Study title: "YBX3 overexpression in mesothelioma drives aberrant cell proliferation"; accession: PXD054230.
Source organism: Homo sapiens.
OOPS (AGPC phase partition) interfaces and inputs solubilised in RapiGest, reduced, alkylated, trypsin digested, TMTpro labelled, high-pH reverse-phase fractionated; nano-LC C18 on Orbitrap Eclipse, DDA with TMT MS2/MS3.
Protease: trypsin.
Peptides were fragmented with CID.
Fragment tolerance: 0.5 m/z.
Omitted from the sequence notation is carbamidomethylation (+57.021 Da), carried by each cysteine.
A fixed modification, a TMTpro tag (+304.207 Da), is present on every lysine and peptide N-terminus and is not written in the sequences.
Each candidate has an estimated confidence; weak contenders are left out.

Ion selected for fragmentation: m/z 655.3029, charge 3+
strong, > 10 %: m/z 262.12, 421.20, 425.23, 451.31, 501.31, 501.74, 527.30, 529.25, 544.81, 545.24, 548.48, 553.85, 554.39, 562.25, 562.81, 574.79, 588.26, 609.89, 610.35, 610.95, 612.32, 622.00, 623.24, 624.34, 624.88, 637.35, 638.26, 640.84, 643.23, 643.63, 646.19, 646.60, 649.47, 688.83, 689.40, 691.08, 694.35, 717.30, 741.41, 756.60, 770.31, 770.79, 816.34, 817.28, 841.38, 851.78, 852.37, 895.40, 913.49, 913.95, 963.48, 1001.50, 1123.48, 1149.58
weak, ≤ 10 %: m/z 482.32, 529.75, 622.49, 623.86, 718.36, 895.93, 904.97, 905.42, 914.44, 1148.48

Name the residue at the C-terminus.
Arginine (R).

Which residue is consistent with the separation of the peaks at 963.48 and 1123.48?
The match is cysteine (C) with carbamidomethylation: gap 160.00, residue mass 160.03.

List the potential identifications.
TACGFCFVEYYSR [firm, 99%]

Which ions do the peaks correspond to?
y2 (262.12), y3 (425.23), y7^2+ (482.32), b6^2+ (501.31), y8^2+ (562.25), b7^2+ (574.79), y4 (588.26), b8^2+ (624.34), b3 (637.35), precursor-H2O^3+ (649.47), b9^2+ (688.83), b4 (694.35), y5 (717.30), y5 isotope (718.36), b10^2+ (770.31), y6 (816.34), y6 isotope (817.28), b5 (841.38), b11^2+ (851.78), b12^2+ (895.40), y7 (963.48), b6 (1001.50), y8 (1123.48), b7 (1148.48)

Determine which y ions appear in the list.
y2, y3, y4, y5, y6, y7 and y8.